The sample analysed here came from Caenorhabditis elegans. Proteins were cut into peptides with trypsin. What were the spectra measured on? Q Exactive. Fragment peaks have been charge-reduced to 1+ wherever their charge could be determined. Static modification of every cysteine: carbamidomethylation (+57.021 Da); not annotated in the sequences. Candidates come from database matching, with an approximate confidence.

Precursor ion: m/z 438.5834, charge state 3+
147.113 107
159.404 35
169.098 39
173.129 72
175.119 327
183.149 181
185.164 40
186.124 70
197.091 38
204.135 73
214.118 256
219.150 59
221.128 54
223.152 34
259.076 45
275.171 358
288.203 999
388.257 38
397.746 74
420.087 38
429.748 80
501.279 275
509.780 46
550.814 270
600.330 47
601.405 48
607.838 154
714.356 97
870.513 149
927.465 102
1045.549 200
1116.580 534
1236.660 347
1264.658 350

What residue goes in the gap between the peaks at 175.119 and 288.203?
Here the gap is 113.084, a match for leucine or isoleucine (L/I) with its residue mass of 113.084.

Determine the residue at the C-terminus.
Arginine (R)

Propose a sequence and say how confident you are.
VNVMTPIRDLR
Posterior probability: 99%

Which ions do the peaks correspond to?
m/z 175.119: y1
m/z 288.203: y2
m/z 870.513: y7
m/z 501.279: y8^2
m/z 550.814: y9^2
m/z 607.838: y10^2
m/z 214.118: b2
m/z 197.091: b2-17
m/z 186.124: a2

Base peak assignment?
At m/z 288.203 the ion is y2, which denotes the last 2 residues (LR), charge 1+.

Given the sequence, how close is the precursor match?
That is an error of -0.1 ppm, since the calculated m/z is 438.5835.